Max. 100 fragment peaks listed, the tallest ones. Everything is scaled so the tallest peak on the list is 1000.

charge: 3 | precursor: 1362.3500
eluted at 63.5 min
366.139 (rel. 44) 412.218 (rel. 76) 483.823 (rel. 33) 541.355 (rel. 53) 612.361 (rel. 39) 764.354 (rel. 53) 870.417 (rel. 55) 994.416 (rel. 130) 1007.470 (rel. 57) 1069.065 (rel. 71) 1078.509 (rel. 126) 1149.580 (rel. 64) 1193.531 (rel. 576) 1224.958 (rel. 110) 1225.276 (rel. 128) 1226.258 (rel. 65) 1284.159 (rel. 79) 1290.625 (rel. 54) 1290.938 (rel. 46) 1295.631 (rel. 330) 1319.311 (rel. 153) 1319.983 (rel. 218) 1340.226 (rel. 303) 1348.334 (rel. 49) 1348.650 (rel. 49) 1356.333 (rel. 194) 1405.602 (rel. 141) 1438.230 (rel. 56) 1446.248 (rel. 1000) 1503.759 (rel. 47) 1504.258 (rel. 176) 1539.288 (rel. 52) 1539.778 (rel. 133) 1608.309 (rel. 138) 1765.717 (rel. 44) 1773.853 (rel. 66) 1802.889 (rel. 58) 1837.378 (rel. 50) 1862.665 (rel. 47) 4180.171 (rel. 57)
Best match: KAPDAGGC[+57.0215]LHADPDLGVLC[+57.0215]PTGC[+57.0215]QLQEALLQQERPIR at M+1, 90%
Chemical formula: C172H283N53O56S3
Calculated monoisotopic mass: 4083.0088 Da
Intensity explained: 69%
Bond coverage: 11 of 36
Protein's organism: Homo sapiens
Order not shown by the fragments: P3-D4, A5-L9, P13-D14, L15-C19, P20-E27, A28-E33, R34-R37
What each peak is:
y4	541.355
y10²⁺	612.361
y18²⁺	1069.065
y23²⁺	1340.226
y25²⁺	1446.248
y26²⁺	1503.759
y27²⁺	1539.288
y35³⁺	1295.631
y36³⁺	1319.311
b4	412.218
b9	870.417
b10	1007.470
b11	1078.509
b12	1193.531
b14	1405.602
prec-NH3³⁺	1356.333
y26²⁺ isotope	1504.258
y27²⁺ isotope	1539.778

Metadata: This sample is of Homo sapiens origin. Sample details: material: serum antibodies; clinical group: pemphigus; extract: desmoglein affinity-purified (bound) fraction; method: LC-MS/MS, Q Exactive Plus. Enzymatic digestion was performed using trypsin. Fragmentation technique: HCD.